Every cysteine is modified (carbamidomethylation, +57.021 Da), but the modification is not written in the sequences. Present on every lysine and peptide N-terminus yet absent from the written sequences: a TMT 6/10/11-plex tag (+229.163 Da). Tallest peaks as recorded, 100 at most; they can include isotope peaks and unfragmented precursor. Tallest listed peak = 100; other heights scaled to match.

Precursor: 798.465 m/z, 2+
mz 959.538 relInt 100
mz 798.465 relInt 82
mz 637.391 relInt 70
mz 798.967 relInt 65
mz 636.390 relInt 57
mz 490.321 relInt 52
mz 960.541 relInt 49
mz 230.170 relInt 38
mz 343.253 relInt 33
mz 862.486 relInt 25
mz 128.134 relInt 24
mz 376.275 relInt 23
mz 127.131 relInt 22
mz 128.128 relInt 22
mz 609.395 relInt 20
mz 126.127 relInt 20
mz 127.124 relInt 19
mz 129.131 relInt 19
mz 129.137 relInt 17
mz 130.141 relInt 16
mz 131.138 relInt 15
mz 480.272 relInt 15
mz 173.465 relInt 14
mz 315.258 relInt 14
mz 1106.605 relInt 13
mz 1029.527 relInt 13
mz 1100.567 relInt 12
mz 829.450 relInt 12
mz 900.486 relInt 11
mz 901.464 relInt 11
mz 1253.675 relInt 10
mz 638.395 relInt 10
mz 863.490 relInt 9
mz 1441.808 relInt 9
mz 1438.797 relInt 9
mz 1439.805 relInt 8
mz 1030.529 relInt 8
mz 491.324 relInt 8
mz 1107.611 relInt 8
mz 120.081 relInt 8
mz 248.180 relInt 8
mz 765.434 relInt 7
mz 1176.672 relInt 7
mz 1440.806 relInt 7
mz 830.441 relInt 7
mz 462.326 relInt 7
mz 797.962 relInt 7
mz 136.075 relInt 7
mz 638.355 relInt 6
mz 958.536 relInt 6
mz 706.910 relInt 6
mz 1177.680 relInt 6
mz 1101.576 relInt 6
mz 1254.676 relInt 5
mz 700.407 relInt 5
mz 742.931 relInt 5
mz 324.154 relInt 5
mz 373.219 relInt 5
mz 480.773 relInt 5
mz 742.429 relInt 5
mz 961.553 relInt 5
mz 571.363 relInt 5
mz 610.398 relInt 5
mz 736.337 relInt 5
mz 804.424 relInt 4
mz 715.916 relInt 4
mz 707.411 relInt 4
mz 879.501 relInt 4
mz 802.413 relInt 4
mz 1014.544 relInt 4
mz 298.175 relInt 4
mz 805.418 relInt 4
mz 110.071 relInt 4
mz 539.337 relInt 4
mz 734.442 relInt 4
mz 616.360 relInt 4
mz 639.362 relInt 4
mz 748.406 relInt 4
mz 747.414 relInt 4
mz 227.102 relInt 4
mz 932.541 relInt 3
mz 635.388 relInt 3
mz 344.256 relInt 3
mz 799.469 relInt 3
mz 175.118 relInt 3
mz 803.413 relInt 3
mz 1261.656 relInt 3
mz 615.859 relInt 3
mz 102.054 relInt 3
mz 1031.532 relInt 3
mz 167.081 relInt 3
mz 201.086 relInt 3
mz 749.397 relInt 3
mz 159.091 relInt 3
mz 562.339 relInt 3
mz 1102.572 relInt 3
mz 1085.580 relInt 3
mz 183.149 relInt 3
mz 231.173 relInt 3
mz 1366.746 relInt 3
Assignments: 376.28 y1, 539.34 y2, 636.39 y3, 765.43 y4, 862.49 y5, 959.54 y6, 480.27 y6++, 1106.61 y7, 1253.68 y8, 343.25 b1, 490.32 b2, 637.39 b3, 734.44 b4, 748.41 y4-NH3, 315.26 a1, 462.33 a2, 609.40 a3, 798.47 precursor++, 227.10 int(PE), 324.15 int(PPE), 102.05 imm. E, 120.08 imm. F, 136.08 imm. Y, 230.17 whole tag, 126.13 reporter, 127.12 reporter, 127.13 reporter, 128.13 reporter, 128.13 reporter, 129.13 reporter, 129.14 reporter, 130.14 reporter, 131.14 reporter, 231.17 whole tag M+1, 344.26 b1 M+1, 480.77 y6++ M+1, 491.32 b2 M+1, 610.40 a3 M+1, 638.40 b3 M+1, 798.97 precursor++ M+1, 799.47 precursor++ M+2, 863.49 y5 M+1, 960.54 y6 M+1, 1107.61 y7 M+1, 1254.68 y8 M+1
Likeliest peptide: LFFPPEPYK, probability 0.99
PTMs: only the fixed ones
Cleavages seen: 8 of 8
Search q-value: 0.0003
Protein: N(6)-L-threonylcarbamoyladenine synthase (CTHT_0059790, G0SEV0)
Position in protein: 280-288

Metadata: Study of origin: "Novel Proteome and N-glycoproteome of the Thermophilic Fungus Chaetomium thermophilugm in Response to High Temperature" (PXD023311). Biological source: Thermochaetoides thermophila. Sample conditions: strain: CGMCC 3.17990; material: mycelium; medium: CCM medium; time: 3 days growth; temperature: 30, 50 and 55 °C mixed in one TMT set; fraction: 1. The proteins were cleaved with trypsin. For these measurements the instrument was Q Exactive Plus and fragmentation was done by HCD.